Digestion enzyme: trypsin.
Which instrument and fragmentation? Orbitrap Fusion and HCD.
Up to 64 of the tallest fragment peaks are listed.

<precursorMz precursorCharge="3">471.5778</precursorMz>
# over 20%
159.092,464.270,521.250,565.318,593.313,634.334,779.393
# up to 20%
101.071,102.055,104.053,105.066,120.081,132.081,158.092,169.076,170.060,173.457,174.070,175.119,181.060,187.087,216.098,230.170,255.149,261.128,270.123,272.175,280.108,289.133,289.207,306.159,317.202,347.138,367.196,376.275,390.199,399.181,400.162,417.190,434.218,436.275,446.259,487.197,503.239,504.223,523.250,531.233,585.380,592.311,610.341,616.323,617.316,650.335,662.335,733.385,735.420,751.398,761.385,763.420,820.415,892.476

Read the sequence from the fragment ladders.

Precursor neutral mass is 1411.712 Da (m/z 471.5778, charge state 3+).

y ladder as read from the C-terminus, with water plus a proton (19.018) as the base:
y1 175.119: +156.101 = R
y2 306.159: +131.040 = M
y3 434.218: +128.059 = Q
y4 521.250: +87.032 = S
y5 634.334: +113.084 = L/I
y6 820.415: +186.081 = W
From the end of the y ladder to the whole peptide (MH+): 592.30 = a gap of unknown composition

The b ladder begins at 1.007 (a proton) and is read from the N-terminus:
b1 317.202: +316.195 = S with the terminal +229.16
b2 464.270: +147.068 = F
b3 593.313: +129.043 = E
b4 779.393: +186.080 = W
b5 892.476: +113.083 = L/I

(tmt)-SFEWLSQMR is the matched peptide, and its calculated mass is 1411.712 Da. The mass differences alone cannot distinguish L from I.

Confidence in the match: very strong, 99%
Fragment assignments:
101.071  immonium Q
102.055  immonium E
104.053  immonium M
120.081  immonium F
158.092  y1-17
159.092  immonium W
175.119  y1
216.098  internal SQ
230.170  intact tag
261.128  y4^2
289.133  y2-17
289.207  a1
306.159  y2
317.202  b1
347.138  internal SQM
417.190  y3-17
434.218  y3
436.275  a2
446.259  b2-18
464.270  b2
503.239  y4-18
504.223  y4-17
521.250  y4
565.318  a3
593.313  b3
616.323  y5-18
634.334  y5
751.398  a4
761.385  b4-18
779.393  b4
820.415  y6
892.476  b5